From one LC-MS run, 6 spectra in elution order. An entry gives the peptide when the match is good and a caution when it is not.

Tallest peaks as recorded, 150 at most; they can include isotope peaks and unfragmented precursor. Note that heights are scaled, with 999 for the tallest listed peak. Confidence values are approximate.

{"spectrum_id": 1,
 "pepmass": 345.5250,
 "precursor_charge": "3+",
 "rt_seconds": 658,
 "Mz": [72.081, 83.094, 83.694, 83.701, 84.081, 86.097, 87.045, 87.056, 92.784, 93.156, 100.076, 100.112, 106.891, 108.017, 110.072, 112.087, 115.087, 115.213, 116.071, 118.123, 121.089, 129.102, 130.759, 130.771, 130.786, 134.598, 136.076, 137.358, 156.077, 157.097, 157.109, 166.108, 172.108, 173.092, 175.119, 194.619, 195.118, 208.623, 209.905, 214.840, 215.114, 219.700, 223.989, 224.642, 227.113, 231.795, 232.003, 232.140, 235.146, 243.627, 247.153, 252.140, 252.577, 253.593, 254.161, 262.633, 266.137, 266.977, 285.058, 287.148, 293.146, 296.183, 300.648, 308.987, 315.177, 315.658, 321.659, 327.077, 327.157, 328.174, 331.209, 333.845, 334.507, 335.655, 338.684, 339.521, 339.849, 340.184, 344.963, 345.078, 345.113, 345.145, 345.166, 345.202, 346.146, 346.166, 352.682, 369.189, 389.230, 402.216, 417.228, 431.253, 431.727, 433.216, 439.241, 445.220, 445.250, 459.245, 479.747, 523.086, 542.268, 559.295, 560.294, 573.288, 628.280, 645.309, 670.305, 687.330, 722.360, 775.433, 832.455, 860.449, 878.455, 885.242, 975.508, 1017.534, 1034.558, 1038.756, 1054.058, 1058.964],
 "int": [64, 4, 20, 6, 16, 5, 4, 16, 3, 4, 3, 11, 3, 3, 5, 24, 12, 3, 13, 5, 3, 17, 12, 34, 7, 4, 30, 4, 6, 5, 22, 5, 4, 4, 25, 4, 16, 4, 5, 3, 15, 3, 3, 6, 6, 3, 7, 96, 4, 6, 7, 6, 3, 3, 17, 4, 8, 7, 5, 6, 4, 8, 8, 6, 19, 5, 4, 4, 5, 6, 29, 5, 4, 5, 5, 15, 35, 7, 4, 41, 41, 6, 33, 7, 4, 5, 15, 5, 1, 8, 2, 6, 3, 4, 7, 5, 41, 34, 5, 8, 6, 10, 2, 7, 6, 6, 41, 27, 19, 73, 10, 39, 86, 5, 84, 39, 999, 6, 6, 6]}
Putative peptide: RRYNGGVGR (secure, 99%)
Formula: C42H71N19O12
Bond coverage: 8 of 8
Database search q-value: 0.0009
Species: Homo sapiens
Fragment assignments: [(72.081, "imm V"), (87.056, "imm N"), (112.087, "imm R-NH3"), (136.076, "imm Y"), (157.109, "b2++"), (166.108, "y3++"), (175.119, "y1+"), (194.619, "y4++"), (215.114, "y2-NH3+"), (232.140, "y2+"), (287.148, "b4-NH3++"), (296.183, "b2-NH3+"), (315.658, "b5-NH3++"), (331.209, "y3+"), (339.521, "precursor-H2O+++"), (339.849, "precursor-NH3+++"), (340.184, "precursor-NH3+++ isotope"), (352.682, "b6++"), (402.216, "b7++"), (445.250, "y5+"), (459.245, "b3-NH3+"), (542.268, "y6-NH3+"), (559.295, "y6+"), (560.294, "y6+ isotope"), (573.288, "b4-NH3+"), (687.330, "b6-NH3+"), (722.360, "y7+"), (832.455, "a8+"), (860.449, "b8+"), (878.455, "y8+"), (1034.558, "precursor+")]

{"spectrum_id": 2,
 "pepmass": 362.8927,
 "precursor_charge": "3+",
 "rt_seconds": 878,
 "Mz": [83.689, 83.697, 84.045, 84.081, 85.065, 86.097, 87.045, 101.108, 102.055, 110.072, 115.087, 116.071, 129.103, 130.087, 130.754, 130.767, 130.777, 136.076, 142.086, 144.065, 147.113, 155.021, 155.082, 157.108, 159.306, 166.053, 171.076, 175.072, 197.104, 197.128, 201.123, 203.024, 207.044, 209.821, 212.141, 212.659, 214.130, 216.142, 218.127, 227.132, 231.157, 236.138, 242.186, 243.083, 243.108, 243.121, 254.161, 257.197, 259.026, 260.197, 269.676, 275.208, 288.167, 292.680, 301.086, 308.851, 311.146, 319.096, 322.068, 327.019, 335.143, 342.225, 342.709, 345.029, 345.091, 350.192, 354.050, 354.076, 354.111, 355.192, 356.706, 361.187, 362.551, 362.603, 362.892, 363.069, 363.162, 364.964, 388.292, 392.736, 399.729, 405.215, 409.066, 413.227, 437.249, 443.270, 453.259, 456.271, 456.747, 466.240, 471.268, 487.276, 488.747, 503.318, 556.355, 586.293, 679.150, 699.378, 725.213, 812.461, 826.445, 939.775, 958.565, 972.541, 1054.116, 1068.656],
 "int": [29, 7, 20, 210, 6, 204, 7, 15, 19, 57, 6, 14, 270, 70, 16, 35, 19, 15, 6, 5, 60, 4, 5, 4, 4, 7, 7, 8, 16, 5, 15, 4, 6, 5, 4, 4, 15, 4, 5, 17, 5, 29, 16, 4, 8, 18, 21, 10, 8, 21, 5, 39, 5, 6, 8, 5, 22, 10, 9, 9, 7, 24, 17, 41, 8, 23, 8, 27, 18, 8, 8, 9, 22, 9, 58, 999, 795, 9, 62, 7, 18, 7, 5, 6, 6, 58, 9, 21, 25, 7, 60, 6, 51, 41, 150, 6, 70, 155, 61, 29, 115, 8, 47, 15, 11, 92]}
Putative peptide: GRKEIDIKK (secure, 99%)
Formula: C47H87N15O14
Bond coverage: 7 of 8
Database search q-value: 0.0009
Species: Homo sapiens
Fragment assignments: [(84.045, "imm E-H2O"), (84.081, "imm K-NH3"), (86.097, "imm L/I"), (101.108, "imm K"), (102.055, "imm E"), (129.103, "y1-H2O+"), (130.087, "y1-NH3+"), (147.113, "y1+"), (197.104, "b2-NH3+"), (214.130, "b2+"), (227.132, "b4-H2O++"), (236.138, "b4++"), (257.197, "y2-H2O+"), (275.208, "y2+"), (292.680, "b5++"), (342.225, "b3+"), (350.192, "b6++"), (362.892, "precursor+++"), (388.292, "y3+"), (443.270, "a4+"), (453.259, "b4-H2O+"), (471.268, "b4+"), (503.318, "y4+"), (699.378, "b6+"), (812.461, "b7+")]

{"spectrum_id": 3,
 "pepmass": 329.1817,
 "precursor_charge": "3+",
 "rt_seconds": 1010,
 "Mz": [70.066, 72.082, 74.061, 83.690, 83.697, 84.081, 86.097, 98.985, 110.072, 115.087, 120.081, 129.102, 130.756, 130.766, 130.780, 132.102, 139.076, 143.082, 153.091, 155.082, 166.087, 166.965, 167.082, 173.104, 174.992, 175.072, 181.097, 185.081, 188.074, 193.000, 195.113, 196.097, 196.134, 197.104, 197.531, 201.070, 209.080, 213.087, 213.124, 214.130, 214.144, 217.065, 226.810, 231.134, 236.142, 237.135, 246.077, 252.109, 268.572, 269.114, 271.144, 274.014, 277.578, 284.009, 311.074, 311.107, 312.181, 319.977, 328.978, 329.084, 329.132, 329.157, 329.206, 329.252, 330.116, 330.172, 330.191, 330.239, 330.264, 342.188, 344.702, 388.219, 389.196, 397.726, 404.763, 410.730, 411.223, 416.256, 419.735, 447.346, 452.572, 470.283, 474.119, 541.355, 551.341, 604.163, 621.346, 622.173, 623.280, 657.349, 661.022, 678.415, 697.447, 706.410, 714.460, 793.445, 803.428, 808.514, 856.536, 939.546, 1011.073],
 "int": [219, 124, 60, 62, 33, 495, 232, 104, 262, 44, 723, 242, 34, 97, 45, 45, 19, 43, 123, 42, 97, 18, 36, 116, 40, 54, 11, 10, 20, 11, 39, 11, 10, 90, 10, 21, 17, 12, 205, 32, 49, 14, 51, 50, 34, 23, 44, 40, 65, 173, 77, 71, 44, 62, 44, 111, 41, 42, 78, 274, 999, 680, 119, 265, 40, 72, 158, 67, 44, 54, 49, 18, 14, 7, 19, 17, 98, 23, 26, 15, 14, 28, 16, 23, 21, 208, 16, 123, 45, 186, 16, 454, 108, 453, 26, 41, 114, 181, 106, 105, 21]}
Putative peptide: GRAGKVHNF (secure, 98%)
Formula: C43H68N16O11
Bond coverage: 5 of 8
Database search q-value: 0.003
Species: Homo sapiens
Fragment assignments: [(72.082, "imm V"), (84.081, "imm K-NH3"), (110.072, "imm H"), (120.081, "imm F"), (166.087, "y1+"), (197.104, "b2-NH3+"), (214.130, "b2+"), (342.188, "b4+"), (344.702, "b7-H2O++"), (410.730, "b8++"), (470.283, "b5+"), (551.341, "b6-H2O+"), (678.415, "a7+"), (706.410, "b7+"), (803.428, "b8-NH3+")]

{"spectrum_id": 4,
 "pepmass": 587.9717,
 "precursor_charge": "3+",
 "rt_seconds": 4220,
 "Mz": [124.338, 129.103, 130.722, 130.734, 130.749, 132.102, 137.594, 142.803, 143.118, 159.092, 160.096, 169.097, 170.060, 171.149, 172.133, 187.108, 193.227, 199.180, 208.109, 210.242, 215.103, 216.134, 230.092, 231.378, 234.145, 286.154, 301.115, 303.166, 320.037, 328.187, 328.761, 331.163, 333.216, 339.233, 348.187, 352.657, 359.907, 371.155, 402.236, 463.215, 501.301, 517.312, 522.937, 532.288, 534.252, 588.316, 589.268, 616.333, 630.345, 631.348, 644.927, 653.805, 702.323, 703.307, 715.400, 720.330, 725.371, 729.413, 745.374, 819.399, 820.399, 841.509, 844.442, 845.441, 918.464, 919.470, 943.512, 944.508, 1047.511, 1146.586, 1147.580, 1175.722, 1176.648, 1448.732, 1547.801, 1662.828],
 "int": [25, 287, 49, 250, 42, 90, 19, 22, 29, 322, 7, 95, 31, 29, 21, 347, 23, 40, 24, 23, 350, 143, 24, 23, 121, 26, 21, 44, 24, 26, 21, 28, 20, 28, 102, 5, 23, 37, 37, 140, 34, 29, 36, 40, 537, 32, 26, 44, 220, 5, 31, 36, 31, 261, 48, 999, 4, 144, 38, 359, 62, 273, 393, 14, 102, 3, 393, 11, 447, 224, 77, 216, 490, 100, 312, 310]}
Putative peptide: VDVSSKVEVVWADNSK (secure, 99%)
Formula: C77H124N20O27
Bond coverage: 12 of 15
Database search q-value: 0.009
Species: Homo sapiens
Fragment assignments: [(129.103, "y1-H2O+"), (159.092, "imm W"), (160.096, "imm W isotope"), (187.108, "a2+"), (215.103, "b2+"), (216.134, "y2-H2O+"), (234.145, "y2+"), (286.154, "VW internal"), (301.115, "ADN internal"), (303.166, "SSK internal"), (328.187, "VEV internal"), (331.163, "y3-NH3+"), (348.187, "y3+"), (402.236, "VSSK internal"), (463.215, "y4+"), (534.252, "y5+"), (616.333, "b6+"), (702.323, "y6-H2O+"), (703.307, "y6-NH3+"), (715.400, "b7+"), (720.330, "y6+"), (819.399, "y7+"), (820.399, "y7+ isotope"), (844.442, "b8+"), (845.441, "b8+ isotope"), (918.464, "y8+"), (919.470, "y8+ isotope"), (943.512, "b9+"), (944.508, "b9+ isotope"), (1047.511, "y9+"), (1146.586, "y10+"), (1147.580, "y10+ isotope"), (1448.732, "y13+"), (1547.801, "y14+"), (1662.828, "y15+")]

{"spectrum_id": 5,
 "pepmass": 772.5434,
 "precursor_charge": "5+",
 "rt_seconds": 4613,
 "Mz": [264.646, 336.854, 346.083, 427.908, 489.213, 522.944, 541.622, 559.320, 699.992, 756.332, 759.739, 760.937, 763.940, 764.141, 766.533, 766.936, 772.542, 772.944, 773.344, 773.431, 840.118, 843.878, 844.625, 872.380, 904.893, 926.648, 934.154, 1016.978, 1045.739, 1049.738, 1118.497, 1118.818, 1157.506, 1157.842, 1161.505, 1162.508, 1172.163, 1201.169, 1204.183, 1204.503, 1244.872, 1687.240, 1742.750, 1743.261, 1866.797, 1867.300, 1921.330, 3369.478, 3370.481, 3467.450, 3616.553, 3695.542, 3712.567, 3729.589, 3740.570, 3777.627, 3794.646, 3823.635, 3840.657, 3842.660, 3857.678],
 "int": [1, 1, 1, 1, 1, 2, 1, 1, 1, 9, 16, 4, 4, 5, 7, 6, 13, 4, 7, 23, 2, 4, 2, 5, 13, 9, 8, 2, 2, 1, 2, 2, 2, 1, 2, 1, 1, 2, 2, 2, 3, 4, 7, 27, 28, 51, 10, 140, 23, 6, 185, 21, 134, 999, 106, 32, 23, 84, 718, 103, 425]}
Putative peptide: no confident match

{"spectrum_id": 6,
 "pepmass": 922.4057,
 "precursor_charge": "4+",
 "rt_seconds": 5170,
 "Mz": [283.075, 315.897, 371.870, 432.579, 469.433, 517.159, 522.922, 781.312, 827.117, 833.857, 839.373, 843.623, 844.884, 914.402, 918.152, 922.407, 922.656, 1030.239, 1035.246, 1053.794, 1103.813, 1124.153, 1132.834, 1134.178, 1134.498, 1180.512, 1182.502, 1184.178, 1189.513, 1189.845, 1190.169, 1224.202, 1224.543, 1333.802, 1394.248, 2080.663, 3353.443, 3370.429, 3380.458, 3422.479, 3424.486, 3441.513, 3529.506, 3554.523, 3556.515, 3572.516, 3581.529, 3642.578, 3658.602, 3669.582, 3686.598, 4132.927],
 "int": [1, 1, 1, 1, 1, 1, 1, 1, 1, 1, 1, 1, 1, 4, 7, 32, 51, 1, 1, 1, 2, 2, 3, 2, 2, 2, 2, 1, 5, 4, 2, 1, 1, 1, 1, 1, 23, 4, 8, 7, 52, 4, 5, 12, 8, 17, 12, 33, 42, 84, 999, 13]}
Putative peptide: unidentified

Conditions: The sample comes from Homo sapiens. Survey of the MHC class I immunopeptidome of primary high-grade serous ovarian cancer tumors to find tumor-specific antigens, including those from non-exonic and aberrantly expressed sequences. Each tumor was analysed separately, with some tumors injected twice; there are no treatment or control groups. Conditions of this sample: material: ovarian tumor tissue; clinical group: high-grade serous ovarian carcinoma; extract: MHC class I immunoprecipitated peptides (W6/32). The peptides went into the measurement without being digested by a protease. The data come from Q Exactive HF.